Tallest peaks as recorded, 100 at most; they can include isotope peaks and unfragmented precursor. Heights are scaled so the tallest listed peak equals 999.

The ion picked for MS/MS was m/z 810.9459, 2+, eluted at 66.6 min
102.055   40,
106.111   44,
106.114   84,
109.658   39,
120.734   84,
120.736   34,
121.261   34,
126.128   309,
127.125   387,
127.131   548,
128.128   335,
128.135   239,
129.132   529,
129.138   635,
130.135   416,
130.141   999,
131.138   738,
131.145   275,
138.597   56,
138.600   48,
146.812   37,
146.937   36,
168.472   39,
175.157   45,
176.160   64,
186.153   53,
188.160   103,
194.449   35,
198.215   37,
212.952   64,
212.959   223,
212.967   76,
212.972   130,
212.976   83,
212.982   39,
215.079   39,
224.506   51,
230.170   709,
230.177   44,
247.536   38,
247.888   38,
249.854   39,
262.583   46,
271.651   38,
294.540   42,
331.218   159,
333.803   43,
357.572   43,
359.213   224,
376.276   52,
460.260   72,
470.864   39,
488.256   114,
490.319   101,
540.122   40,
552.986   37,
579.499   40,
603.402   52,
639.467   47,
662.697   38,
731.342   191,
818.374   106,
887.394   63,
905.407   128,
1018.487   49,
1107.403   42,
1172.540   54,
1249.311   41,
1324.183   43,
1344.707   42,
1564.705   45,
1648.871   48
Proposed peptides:
  [+229.1629]-EEQDSSLLNK[+229.1629]	99%
Mods: a TMT 6/10/11-plex tag on the N-terminus and a TMT 6/10/11-plex tag on K10
Formula: C63[13C]8H119N15[15N]2O25
Precursor error: +0.0 ppm
Explained intensity: 75%
Measured neutral mass: 1619.877 Da
Residues whose order the peaks leave open: Q3-D4
Marked peaks: 376.28 y1, 490.32 y2, 603.40 y3, 359.21 b1, 488.26 b2, 731.34 b4, 818.37 b5, 905.41 b6, 1018.49 b7, 887.39 b6-18, 331.22 a1, 460.26 a2, 102.06 immonium E, 230.17 intact tag, 126.13 tag reporter, 127.13 tag reporter, 127.13 tag reporter, 128.13 tag reporter, 128.14 tag reporter, 129.13 tag reporter, 129.14 tag reporter, 130.14 tag reporter, 130.14 tag reporter, 131.14 tag reporter, 131.15 tag reporter

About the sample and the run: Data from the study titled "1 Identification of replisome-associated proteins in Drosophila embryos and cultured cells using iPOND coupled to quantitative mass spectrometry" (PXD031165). Organism of origin: Drosophila melanogaster. EdU pulse (about 10 min) or thymidine chase (30 min), formaldehyde fixation, click biotinylation, streptavidin capture; trypsin digestion, TMT10plex labelling, MudPIT LC-MS/MS on Exploris 480 (embryos) or Q Exactive HF (S2 cells), Proteome Discoverer search results. The sample: material: whole embryos; time: 3-5 h after egg laying (post-MZT); extract: iPOND streptavidin pull-down of EdU-labelled nascent chromatin; multiplexed conditions: EdU pulse and thymidine chase replicates. The digesting enzyme was trypsin. Fragmented using HCD.